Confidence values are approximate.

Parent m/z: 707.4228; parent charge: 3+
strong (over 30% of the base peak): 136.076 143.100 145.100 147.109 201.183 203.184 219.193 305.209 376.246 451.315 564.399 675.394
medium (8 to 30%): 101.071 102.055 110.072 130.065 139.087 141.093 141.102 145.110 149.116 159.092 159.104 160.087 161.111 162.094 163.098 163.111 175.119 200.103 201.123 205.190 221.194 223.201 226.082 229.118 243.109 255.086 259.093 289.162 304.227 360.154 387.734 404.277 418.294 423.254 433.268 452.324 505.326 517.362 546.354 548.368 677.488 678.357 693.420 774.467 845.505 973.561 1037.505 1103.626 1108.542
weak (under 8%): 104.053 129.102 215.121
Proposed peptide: [iTRAQ8plex]-QLEVAQVENQLLK[iTRAQ8plex]
ID confidence: 99%
Other candidates: nothing close
Calculated mass: 2119.2462 Da; Precursor mass error: +0.2 ppm; Bonds covered: 9 of 12; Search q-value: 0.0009; Protein match: Myocardial zonula adherens protein (MYZAP, P0CAP1); Position in protein: 212-224; Organism: Homo sapiens
Annotation: {"Imm-Q": 101.071, "Imm-E": 102.055, "b1+": 433.268, "y1+": 451.315, "b2+": 546.354, "y2+": 564.399, "b3+": 675.394, "y3+": 677.488, "b4+": 774.467, "b5+": 845.505, "b6+": 973.561}

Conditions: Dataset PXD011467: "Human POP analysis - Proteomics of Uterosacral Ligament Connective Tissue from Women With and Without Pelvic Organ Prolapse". organism=Homo sapiens. Recorded for this sample: material: uterosacral ligament connective tissue. Digest: trypsin. Data acquired on Q Exactive.